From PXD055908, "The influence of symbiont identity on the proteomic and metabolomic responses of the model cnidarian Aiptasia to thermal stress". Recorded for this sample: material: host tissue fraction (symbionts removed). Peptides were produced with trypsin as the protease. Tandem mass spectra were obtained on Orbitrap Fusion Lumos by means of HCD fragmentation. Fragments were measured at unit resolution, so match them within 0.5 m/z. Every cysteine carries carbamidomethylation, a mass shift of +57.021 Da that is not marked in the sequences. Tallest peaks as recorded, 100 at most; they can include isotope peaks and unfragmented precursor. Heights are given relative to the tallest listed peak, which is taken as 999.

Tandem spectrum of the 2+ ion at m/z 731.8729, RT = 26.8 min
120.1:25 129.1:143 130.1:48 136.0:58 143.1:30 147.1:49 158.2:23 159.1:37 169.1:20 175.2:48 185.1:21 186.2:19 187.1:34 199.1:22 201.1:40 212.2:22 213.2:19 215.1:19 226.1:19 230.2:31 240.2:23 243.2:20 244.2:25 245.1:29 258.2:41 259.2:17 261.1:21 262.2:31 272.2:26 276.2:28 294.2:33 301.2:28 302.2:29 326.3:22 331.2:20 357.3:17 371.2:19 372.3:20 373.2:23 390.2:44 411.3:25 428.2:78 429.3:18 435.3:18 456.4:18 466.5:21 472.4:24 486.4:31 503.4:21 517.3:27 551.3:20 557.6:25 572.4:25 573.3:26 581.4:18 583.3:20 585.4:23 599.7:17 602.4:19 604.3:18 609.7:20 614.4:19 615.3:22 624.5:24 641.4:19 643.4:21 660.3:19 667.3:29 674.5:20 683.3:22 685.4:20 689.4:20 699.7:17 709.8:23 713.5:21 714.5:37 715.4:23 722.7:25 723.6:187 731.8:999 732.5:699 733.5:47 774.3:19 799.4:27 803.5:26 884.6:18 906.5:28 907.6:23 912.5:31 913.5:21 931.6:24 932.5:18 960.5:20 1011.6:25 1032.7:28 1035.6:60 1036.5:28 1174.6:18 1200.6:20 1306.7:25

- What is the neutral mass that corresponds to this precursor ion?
  Neutral mass: 1461.731 Da; formula: (m/z − 1.00728) × 2.

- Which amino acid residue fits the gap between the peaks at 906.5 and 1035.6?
  Observed 129.1, residue mass 129.0, matched to glutamate (E).

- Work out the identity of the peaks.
  175.2 (y_1) | 551.3 (y_5) | 906.5 (y_9) | 1035.6 (y_10) | 1306.7 (y_13) | 428.2 (b_4) | 614.4 (b_6) | 685.4 (b_7) | 799.4 (b_8) | 912.5 (b_9) | 1011.6 (b_10) | 1174.6 (b_11) | 158.2 (y_1-NH3) | 215.1 (y_2-NH3) | 272.2 (y_3-NH3) | 411.3 (b_4-NH3) | 667.3 (b_7-H2O) | 129.1 (a_1) | 136.0 (immonium Y) | 429.3 (b_4 13C) | 913.5 (b_9 13C) | 1036.5 (y_10 13C)

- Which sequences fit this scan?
  1. RGVDEGANLVYGGR, confident

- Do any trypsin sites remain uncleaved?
  Uncut after R1; total 1.

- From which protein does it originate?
  10-formyltetrahydrofolate dehydrogenase (A0A913XFX0), residues 788 to 801; number of other genes with the same peptide: 1.

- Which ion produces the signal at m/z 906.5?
  Peak m/z 906.5 -> y_9: the last 9 residues (GANLVYGGR), charge 1+.